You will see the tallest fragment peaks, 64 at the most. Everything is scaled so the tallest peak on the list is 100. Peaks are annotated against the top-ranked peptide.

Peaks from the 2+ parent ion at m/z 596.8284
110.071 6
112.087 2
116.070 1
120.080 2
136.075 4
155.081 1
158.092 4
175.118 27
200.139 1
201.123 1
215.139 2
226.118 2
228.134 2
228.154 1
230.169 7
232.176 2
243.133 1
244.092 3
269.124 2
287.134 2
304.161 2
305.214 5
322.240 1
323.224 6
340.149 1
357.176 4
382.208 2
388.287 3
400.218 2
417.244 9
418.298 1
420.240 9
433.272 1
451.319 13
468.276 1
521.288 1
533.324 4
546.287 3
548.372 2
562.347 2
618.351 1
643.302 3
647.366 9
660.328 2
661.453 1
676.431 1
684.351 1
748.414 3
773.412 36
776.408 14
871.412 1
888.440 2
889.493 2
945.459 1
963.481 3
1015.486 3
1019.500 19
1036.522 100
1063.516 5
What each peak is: 175.118 y1 | 304.161 y2 | 417.244 y3 | 546.287 y4 | 660.328 y5 | 773.412 y6 | 420.240 b1 | 533.324 b2 | 647.366 b3 | 776.408 b4 | 889.493 b5 | 158.092 y1-NH3 | 287.134 y2-NH3 | 400.218 y3-NH3 | 643.302 y5-NH3 | 748.414 a4 | 357.176 internal LNE | 112.087 immonium R-NH3 | 305.214 intact tag
Proposed sequence: (tmtpro)-DLNELER (near certain, 99%)
Error: +0.2 ppm
Measured neutral mass: 1191.642 Da
Order not fixed by the main ion series: none

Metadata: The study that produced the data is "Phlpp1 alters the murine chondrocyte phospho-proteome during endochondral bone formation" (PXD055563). The sample under study is from Mus musculus. Conditions of this sample: material: chondrocytes; extract: total protein (unenriched); fraction: 11. Proteins were proteolysed with trypsin. MS/MS acquired on Orbitrap Fusion Lumos.